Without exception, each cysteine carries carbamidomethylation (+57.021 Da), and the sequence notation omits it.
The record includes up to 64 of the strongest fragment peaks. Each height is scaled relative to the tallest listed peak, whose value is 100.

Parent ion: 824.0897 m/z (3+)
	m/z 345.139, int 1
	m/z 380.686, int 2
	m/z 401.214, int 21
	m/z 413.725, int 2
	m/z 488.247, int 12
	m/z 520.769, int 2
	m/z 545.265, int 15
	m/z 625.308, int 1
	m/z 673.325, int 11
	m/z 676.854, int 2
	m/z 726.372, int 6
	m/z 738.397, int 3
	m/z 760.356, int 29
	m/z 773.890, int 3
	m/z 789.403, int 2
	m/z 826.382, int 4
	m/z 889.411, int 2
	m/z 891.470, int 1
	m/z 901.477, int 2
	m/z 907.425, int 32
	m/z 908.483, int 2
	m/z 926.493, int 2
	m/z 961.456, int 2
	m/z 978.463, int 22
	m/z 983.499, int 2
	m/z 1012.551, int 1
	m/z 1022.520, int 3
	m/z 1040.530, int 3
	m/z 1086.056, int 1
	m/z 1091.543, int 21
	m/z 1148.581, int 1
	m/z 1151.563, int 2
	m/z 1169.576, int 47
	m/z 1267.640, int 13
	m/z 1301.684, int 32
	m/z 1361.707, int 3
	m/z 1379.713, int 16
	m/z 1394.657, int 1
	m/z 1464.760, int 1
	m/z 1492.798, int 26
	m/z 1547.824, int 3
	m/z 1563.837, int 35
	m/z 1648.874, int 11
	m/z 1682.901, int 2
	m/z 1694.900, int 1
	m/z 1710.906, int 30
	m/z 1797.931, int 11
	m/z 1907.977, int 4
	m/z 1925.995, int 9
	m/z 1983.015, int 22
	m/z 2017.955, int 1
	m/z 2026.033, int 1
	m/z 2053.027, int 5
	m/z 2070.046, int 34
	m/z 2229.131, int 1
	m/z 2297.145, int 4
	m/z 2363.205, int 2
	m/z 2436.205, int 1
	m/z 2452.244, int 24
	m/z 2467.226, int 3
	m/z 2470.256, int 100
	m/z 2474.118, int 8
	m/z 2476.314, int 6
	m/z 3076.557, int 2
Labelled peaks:
y_3: 401.214
y_4: 488.247
y_5: 545.265
y_6: 673.325
y_7: 760.356
y_7^2: 380.686
y_8: 907.425
y_9: 978.463
y_10: 1091.543
y_12: 1301.684
b_6: 726.372
b_8: 926.493
b_9: 1040.530
b_9^2: 520.769
b_10: 1169.576
b_12: 1379.713
b_13: 1492.798
b_14: 1563.837
b_15: 1710.906
b_16: 1797.931
b_17: 1925.995
b_18: 1983.015
b_19: 2070.046
b_21^2: 1148.581
y_8-H2O: 889.411
b_8-H2O: 908.483
b_9-H2O: 1022.520
b_10-H2O: 1151.563
b_11-NH3^2: 625.308
b_12-H2O: 1361.707
b_13-NH3^2: 738.397
b_17-H2O: 1907.977
b_18-NH3^2: 983.499
b_19-NH3: 2053.027
a_15: 1682.901
parent: 2470.256
internal TNE: 345.139
Match: HTSSLK[Lactyl]VTNEPILAFSQGSPER
Probability correct: 90%
Competing matches: none found
Mods: lactylation on K6
Theoretical neutral mass: 2469.2500 Da
Precursor error: -1.1 ppm
Protein match: Delta-1-pyrroline-5-carboxylate dehydrogenase, mitochondrial (Aldh4a1, Q8CHT0)
Residues: 25-46
Protein's organism: Mus musculus
Order taken from the database: H1-K6, V7-T8, P11-I12, P20-E21

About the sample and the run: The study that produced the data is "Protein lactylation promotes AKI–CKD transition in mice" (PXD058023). Species: Mus musculus. Sample details: material: kidney. Cleavage enzyme: trypsin. The measurements were made on timsTOF Pro. Processing: isotope clusters collapsed and converted to charge 1; other peaks left as measured.